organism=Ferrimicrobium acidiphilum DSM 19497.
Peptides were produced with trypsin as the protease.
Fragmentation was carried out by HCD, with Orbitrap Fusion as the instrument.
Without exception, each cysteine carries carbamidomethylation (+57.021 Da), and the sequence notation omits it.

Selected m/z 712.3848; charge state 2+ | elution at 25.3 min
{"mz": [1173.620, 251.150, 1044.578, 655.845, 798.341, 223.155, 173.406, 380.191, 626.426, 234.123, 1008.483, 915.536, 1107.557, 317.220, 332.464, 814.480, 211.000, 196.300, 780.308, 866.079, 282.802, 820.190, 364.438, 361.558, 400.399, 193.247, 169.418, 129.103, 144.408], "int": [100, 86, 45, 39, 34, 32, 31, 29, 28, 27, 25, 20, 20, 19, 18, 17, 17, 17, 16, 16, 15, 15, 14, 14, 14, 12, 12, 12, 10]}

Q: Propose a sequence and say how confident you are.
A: LHEETGMPIVVAK (0.99)

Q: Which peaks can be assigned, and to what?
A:
* 129.103 = y1-H2O
* 223.155 = a2
* 251.150 = b2
* 317.220 = y3
* 380.191 = b3
* 626.426 = y6
* 655.845 = y12^2+
* 798.341 = b7
* 814.480 = y8
* 915.536 = y9
* 1008.483 = b9
* 1044.578 = y10
* 1107.557 = b10
* 1173.620 = y11

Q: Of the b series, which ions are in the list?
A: b2, b3, b7, b9 and b10.

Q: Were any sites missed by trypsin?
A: There are none.